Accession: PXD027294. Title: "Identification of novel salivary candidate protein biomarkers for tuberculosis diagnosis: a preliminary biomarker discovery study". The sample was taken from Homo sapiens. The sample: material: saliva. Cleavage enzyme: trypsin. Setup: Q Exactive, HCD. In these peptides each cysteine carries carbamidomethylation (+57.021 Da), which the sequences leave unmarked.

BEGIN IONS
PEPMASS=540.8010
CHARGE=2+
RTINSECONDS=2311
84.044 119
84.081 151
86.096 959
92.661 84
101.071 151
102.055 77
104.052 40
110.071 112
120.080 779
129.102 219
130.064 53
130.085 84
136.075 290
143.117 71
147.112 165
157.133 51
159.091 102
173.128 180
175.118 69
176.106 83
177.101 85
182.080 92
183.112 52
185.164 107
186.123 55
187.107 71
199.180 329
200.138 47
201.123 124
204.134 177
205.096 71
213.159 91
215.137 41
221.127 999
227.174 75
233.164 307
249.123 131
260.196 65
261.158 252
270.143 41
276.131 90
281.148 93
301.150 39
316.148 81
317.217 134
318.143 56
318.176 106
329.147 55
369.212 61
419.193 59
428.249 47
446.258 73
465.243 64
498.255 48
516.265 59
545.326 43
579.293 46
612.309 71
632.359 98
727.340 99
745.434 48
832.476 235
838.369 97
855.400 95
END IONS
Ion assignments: 147.11 y(1); 204.13 y(2); 317.22 y(3); 446.26 y(4); 545.33 y(5); 632.36 y(6); 745.43 y(7); 832.48 y(8); 249.12 b(2); 129.10 y(1)-18; 130.09 y(1)-17; 186.12 y(2)-18; 187.11 y(2)-17; 428.25 y(4)-18; 318.14 b(3)-18; 221.13 a(2); 173.13 int. SL-28; 183.11 int. SL-18; 201.12 int. SL; 316.15 int. SVE; 84.04 E-18 immonium; 84.08 K-17 immonium; 86.10 L/I immonium; 102.06 E immonium; 120.08 F immonium
Candidate peptides:
1) TFSLSVEIGK | 0.99
Mods: none | Formula: C49H81N11O16 | Monoisotopic mass: 1079.5863 Da | Explained intensity: 58% | Bond coverage: 8 of 9 | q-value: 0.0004 | From protein: Alpha-2-macroglobulin-like protein 1 (A2ML1, A8K2U0) | Order not shown by the fragments: T1-F2